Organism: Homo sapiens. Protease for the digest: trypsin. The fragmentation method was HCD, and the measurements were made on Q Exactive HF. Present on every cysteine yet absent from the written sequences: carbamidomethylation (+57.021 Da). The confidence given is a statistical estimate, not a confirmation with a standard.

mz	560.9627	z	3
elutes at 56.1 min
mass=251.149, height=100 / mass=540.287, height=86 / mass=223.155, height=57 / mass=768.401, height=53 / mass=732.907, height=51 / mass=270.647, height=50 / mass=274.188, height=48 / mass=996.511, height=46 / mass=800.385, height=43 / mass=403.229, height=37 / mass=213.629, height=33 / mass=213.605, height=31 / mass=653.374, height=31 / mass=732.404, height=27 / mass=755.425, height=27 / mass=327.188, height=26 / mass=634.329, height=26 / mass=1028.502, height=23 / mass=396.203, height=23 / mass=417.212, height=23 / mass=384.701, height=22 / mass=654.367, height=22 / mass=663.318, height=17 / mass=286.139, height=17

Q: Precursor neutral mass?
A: Evaluating 3 × (m/z − 1.00728) gives 1679.866 Da.

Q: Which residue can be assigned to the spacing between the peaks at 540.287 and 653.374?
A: The interval measures 113.087 and matches leucine or isoleucine (L/I), residue mass 113.084.

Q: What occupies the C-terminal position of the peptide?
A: Residue: arginine (R).

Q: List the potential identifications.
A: HLYTK(+42.01)DIDIHEVR - 99%

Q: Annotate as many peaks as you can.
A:
223.16: a2
251.15: b2
270.65: y4++
274.19: y2
286.14: int. K(+42.01)D
327.19: y5++
384.70: y6++
396.20: b3-H2O
403.23: y3
540.29: y4
634.33: y10++
653.37: y5
768.40: y6
800.39: b6
996.51: y8
1028.50: b8

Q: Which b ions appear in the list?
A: b2, b6 and b8.

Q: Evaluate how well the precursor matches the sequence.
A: +1.9 ppm, based on a calculated m/z of 560.9616.

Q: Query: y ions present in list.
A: y2, y3, y4, y5, y6, y8 and y10.

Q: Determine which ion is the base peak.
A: The ion at m/z 251.149 is b2, corresponding to the first 2 residues (HL), charge 1+.